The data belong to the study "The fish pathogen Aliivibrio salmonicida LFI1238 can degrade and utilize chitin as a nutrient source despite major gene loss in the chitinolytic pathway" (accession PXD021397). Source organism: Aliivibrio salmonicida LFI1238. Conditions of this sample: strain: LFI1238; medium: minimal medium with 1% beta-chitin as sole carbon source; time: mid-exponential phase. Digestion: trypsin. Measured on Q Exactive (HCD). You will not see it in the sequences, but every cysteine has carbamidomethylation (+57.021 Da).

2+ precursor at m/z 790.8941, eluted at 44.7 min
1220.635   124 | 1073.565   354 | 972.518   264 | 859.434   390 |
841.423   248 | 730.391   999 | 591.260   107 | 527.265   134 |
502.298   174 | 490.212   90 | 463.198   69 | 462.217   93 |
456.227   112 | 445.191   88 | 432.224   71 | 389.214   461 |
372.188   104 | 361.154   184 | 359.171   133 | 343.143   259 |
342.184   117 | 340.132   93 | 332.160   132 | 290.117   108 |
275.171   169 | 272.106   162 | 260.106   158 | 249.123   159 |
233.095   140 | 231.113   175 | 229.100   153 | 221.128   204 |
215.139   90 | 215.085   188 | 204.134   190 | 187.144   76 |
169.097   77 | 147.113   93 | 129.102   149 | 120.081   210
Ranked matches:
#1 AGMTFTIEPMINAGK (0.99)
Mods: none; Chemical formula: C69H113N17O21S2; Calculated monoisotopic mass: 1579.7738 Da; Precursor error: -0.1 ppm; Intensity explained: 91%; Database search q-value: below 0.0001; Protein: Methionine aminopeptidase (map, B6EK58); Precursor neutral mass: 1579.774 Da; Order not fixed by the main ion series: A1-M3, P9-M10
Fragment annotation:
120.081 Imm-F
129.102 y1-H2O
147.113 y1
187.144 internal-TI-CO
204.134 y2
215.085 internal-MT-H2O
215.139 internal-TI
221.128 internal-TF-CO
229.100 internal-PM
231.113 internal-TF-H2O
233.095 internal-MT
249.123 internal-TF
260.106 b3
272.106 internal-GMT-H2O
275.171 y3
290.117 internal-GMT
342.184 internal-PMI
343.143 b4-H2O
359.171 internal-MIN
361.154 b4
372.188 y4-NH3
389.214 y4
456.227 internal-PMIN
490.212 b5-H2O
502.298 y5
527.265 internal-PMINA
591.260 b6-H2O
730.391 y7
841.423 y8-H2O
859.434 y8
972.518 y9
1073.565 y10
1220.635 y11